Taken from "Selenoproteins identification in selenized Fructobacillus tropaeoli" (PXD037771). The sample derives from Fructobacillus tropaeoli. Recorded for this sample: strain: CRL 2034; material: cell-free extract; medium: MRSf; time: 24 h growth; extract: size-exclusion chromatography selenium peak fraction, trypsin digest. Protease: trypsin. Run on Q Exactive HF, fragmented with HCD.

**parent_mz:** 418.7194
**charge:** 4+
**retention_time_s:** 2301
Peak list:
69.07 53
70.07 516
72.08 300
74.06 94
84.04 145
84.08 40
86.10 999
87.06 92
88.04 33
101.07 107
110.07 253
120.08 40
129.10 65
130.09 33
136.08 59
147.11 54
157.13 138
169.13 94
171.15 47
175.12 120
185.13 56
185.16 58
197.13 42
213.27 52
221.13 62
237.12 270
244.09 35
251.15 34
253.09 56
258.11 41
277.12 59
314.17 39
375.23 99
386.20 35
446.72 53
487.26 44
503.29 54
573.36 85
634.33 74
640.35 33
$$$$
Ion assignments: {"86.10": "imm(L/I)", "70.07": "imm(P)", "72.08": "imm(V)", "110.07": "imm(H)", "84.04": "imm(Q-NH3)", "175.12": "y1+", "101.07": "imm(Q)", "375.23": "y3+", "169.13": "int(PV-CO)", "87.06": "a1+", "253.09": "int(HD)", "503.29": "y4+", "446.72": "y7++", "197.13": "int(PV)", "244.09": "int(DQ)", "251.15": "int(LH)", "88.04": "imm(D)", "640.35": "y5+"}
Hits:
* NPVLDQLHDHQSIR 90%
Mods: none
Elemental formula: C71H114N24O23
Backbone bonds with an ion: 5 of 13
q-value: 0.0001
Observed mass: 1670.848 Da